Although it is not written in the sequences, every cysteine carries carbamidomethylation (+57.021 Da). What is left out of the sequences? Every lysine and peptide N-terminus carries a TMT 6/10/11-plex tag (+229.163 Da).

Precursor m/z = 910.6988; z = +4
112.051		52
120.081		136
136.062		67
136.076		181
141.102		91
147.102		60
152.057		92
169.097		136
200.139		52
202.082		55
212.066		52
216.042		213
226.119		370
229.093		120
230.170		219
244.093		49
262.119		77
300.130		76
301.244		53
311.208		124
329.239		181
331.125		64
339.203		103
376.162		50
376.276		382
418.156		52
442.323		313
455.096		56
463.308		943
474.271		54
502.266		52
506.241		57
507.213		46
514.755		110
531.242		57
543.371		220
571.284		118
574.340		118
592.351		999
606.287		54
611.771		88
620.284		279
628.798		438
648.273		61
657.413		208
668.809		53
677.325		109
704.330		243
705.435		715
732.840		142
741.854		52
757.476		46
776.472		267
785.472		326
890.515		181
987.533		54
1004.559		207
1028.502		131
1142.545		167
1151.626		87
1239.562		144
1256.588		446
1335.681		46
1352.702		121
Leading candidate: VITNQY[+79.9663]NNPAGLYSSENISNFNNALESK
Probability correct: 0.99
Molecular formula: C150[13C]8H246N39[15N]2O55P; Matched intensity: 77%; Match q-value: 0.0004; Residues whose order the peaks leave open: P9-I18, S19-N20
Marked peaks:
m/z 376.276: y1
m/z 463.308: y2
m/z 592.351: y3
m/z 705.435: y4
m/z 776.472: y5
m/z 890.515: y6
m/z 1004.559: y7
m/z 1151.626: y8
m/z 1352.702: y10
m/z 329.239: b1
m/z 442.323: b2
m/z 543.371: b3
m/z 657.413: b4
m/z 785.472: b5
m/z 1028.502: b6
m/z 1142.545: b7
m/z 1256.588: b8
m/z 574.340: y3-H2O
m/z 987.533: y7-NH3
m/z 1335.681: y10-NH3
m/z 1239.562: b8-NH3
m/z 301.244: a1
m/z 757.476: a5
m/z 141.102: PA-CO internal
m/z 169.097: PA internal
m/z 202.082: SN internal
m/z 226.119: PAG internal
m/z 229.093: NN internal
m/z 244.093: EN internal
m/z 262.119: NF internal
m/z 300.130: NNA internal
m/z 331.125: SEN internal
m/z 339.203: PAGL internal
m/z 376.162: NFN internal
m/z 418.156: SSEN internal
m/z 502.266: PAGLY internal
m/z 120.081: F immonium
m/z 136.076: Y immonium
m/z 216.042: Y(ph) immonium
m/z 230.170: tag ion

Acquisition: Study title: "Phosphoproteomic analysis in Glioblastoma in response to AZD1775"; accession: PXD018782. Sample species: Homo sapiens. Sample conditions: strain: patient-derived xenograft line GBM22; material: glioblastoma xenograft tumour tissue; health: glioblastoma; method: TMT10plex labelling. Proteolysis was carried out with trypsin. How were the ions fragmented? By HCD.